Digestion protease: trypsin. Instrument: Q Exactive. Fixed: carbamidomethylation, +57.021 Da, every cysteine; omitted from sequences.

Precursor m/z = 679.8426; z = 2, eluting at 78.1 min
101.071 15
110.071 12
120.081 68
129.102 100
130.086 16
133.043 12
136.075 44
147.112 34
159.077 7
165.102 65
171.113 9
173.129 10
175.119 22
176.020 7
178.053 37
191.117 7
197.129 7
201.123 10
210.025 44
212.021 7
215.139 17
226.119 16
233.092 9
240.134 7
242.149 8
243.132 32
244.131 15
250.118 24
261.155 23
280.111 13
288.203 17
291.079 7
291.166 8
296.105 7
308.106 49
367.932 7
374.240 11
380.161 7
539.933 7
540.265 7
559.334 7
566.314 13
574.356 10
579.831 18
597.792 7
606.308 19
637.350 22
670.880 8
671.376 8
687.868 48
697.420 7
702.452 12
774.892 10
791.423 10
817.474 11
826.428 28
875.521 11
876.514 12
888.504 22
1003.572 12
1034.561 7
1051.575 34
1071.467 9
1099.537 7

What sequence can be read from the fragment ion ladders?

The 2+ precursor at m/z 679.8426 corresponds to a neutral mass of 1357.671 Da.

Reading the y ions from the C-terminus, with water plus a proton (19.018) as the start:
y1 147.112: +128.094 = K
y2 261.155: +114.043 = N
y3 374.240: +113.085 = L/I
y5 574.356: +200.116 = perhaps L/I + S, or T + V (order unknown)
y6 702.452: +128.096 = K
y7 817.474: +115.022 = D
y8 888.504: +71.030 = A
y9 1051.575: +163.071 = Y
Delta (MH+ - last y): 307.10 = perhaps C(+57.02) + F (order unknown)

These steps get as far as [307.10 Da]YADK[200.116 Da]LNK, leaving the gaps open. Read L as L or I.

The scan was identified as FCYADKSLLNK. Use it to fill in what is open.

307.10 = FC[Carbamidomethyl] (calculated 307.099)
200.116 = SL (calculated 200.116)
Peptide mass: 1357.670 Da (calculated).

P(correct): 0.99
Labelled peaks: immonium F 120.081, y1-H2O 129.102, y1-NH3 130.086, immonium C(cam) 133.043, immonium Y 136.075, y1 147.112, y2-NH3 244.131, y2 261.155, a2 280.111, b2 308.106, y3 374.240, y5 574.356, y10(2+) 606.308, y6 702.452, y7 817.474, y8 888.504, y9-NH3 1034.561, y9 1051.575